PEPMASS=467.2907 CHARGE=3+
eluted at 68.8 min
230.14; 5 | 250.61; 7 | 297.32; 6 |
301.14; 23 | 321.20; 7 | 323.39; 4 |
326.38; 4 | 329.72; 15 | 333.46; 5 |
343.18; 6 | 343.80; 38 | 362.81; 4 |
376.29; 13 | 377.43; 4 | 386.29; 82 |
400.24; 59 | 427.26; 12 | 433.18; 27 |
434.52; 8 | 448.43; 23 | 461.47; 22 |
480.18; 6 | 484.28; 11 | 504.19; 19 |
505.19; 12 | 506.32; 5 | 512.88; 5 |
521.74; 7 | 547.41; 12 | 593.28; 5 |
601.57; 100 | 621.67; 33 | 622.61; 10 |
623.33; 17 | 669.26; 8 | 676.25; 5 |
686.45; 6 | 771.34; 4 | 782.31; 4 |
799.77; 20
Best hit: [TMT6plex]-RNWIPAGK[TMT6plex]
Assignment confidence: very high
Mods: a TMT 6/10/11-plex tag on the N-terminus and a TMT 6/10/11-plex tag on K8 | Theoretical neutral mass: 1398.8501 Da | Error: +0.1 ppm | Share of listed intensity explained: 62% | Bonds covered: 5 of 7 | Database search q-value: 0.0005 | Precursor neutral mass: 1398.850 Da
Explained peaks:
376.29,y1
433.18,y2
601.57,y4
301.14,y4^2
386.29,b1
686.45,b3
343.80,b3^2
400.24,b4^2
484.28,b6^2
512.88,b7^2
504.19,y3 or b7-H2O^2
461.47,precursor-H2O^3
377.43,y1 iso1

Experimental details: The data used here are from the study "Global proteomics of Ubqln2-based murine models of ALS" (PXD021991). Species in the dataset: Homo sapiens and Mus musculus. Urea lysis, reduction/alkylation, methanol-chloroform precipitation, LysC/trypsin digestion, TMT10-plex labelling, basic-pH reversed-phase fractionation (12 fractions), nanoLC C18 with SPS-MS3 on an Orbitrap Fusion. Experimental condition: material: hippocampus; tmt channels: Ubqln2 knockout and wild type littermates mixed; method: TMT10-plex SPS-MS3, Orbitrap Fusion; fraction: 7. The protein sample was treated with trypsin for digestion. For these spectra the fragmentation method was CID. MS2 resolution: low (0.5 m/z tolerance).